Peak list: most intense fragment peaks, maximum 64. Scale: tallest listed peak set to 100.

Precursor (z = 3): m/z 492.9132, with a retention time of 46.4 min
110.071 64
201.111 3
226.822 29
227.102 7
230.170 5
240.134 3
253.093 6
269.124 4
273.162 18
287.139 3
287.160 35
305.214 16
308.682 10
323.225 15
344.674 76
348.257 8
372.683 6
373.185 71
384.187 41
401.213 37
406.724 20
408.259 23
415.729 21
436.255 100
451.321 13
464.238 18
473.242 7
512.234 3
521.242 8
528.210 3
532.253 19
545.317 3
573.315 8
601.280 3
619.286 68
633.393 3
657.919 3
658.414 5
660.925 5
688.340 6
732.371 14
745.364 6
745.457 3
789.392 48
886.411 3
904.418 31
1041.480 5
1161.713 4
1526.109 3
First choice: [TMTpro]-MHDGLSMPER - 0.99
Molecular formula: C55[13C]7H102N16[15N]2O19S2; Monoisotopic mass: 1475.7186 Da; Explained intensity: 80%; Cleavages seen: 7 of 9; Source protein: Uncharacterized protein (Bd2680, Q6MJT8); Measured neutral mass: 1475.718 Da
Fragment annotation:
110.071 64 immonium H
201.111 3 y3^2+
226.822 29 unknown
227.102 7 int PE
230.170 5 unknown
240.134 3 unknown
253.093 6 int HD
269.124 4 unknown
273.162 18 unknown
287.139 3 unknown
287.160 35 b2^2+
305.214 16 cleaved tag
308.682 10 unknown
323.225 15 unknown
344.674 76 b3^2+
348.257 8 unknown
372.683 6 unknown
373.185 71 b4^2+
384.187 41 y3-NH3
401.213 37 y3
406.724 20 unknown
408.259 23 a1
415.729 21 unknown
436.255 100 b1
451.321 13 unknown
464.238 18 b6-H2O^2+
473.242 7 b6^2+
512.234 3 y9-H2O^2+
521.242 8 y9^2+
528.210 3 unknown
532.253 19 y4
545.317 3 a2
573.315 8 b2
601.280 3 y5-H2O
619.286 68 y5
633.393 3 unknown
657.919 3 unknown
658.414 5 unknown
660.925 5 unknown
688.340 6 b3
732.371 14 y6
745.364 6 b4
745.457 3 unknown
789.392 48 y7
886.411 3 y8-H2O
904.418 31 y8
1041.480 5 y9
1161.713 4 unknown
1526.109 3 unknown

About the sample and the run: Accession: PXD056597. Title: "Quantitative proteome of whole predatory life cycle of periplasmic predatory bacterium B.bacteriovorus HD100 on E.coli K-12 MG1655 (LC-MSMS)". Taxon: Bdellovibrio bacteriovorus HD100. Sample details: strain: HD100 and K-12 MG1655; material: cell pellet; genotype: wild type; medium: Ca/HEPES buffer. The proteins had been digested by trypsin. The instrument in this experiment was Orbitrap Fusion Lumos.